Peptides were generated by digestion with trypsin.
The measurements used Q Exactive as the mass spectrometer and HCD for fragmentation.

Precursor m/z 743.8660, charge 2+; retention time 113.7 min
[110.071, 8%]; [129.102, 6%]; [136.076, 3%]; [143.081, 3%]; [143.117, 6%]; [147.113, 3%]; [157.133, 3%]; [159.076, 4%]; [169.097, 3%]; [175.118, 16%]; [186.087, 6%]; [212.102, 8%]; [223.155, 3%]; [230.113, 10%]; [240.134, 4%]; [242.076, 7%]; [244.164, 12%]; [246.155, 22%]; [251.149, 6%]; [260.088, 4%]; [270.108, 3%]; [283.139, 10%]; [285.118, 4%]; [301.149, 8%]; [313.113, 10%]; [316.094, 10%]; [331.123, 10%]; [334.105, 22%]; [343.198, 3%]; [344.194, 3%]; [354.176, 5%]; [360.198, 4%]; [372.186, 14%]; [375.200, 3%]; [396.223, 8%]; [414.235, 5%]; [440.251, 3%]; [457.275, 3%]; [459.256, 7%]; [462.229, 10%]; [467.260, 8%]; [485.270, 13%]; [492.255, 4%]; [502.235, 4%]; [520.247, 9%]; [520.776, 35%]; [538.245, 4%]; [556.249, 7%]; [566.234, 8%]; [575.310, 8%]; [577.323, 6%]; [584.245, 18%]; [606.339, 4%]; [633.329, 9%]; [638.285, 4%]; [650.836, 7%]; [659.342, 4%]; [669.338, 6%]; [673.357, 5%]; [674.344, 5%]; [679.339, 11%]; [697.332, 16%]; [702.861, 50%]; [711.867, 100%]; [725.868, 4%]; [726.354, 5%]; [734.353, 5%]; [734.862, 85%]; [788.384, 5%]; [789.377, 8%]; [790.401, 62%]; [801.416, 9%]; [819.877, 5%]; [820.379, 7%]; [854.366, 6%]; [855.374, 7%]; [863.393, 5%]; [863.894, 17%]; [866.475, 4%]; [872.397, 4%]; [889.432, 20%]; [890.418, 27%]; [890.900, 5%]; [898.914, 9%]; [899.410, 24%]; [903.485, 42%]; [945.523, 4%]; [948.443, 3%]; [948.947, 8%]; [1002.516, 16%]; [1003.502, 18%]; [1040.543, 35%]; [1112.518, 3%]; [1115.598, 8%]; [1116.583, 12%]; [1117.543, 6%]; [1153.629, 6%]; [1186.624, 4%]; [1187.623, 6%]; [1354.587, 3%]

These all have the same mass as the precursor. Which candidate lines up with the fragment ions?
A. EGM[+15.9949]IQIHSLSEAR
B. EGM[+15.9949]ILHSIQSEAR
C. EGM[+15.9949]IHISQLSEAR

It's C: EGM[+15.9949]IHISQLSEAR. Ion types: b and y; matched: 13 for A, 14 for B and 16 for C.

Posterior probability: 0.99
Ion assignments: 175.118 -> y1 +R; 246.155 -> y2 +A; 375.200 -> y3 +E; 462.229 -> y4 +S; 575.310 -> y5 +L; 790.401 -> y7 +SQ; 903.485 -> y8 +I; 1040.543 -> y9 +H; 520.776 -> y9++; 1153.629 -> y10 +I; 577.323 -> y10++; 650.836 -> y11++ +M[+15.9949]; 679.339 -> y12++ +G; 334.105 -> b3 +EGM[+15.9949]; 584.245 -> b5 +IH; 697.332 -> b6 +I; 270.108 -> b3-CH4SO; 316.094 -> b3-H2O; 520.247 -> b5-CH4SO; 566.234 -> b5-H2O; 633.329 -> b6-CH4SO; 159.076 -> a2; 556.249 -> a5; 669.338 -> a6; 711.867 -> p-CH4SO++; 734.862 -> p-H2O++; 110.071 -> imm(H)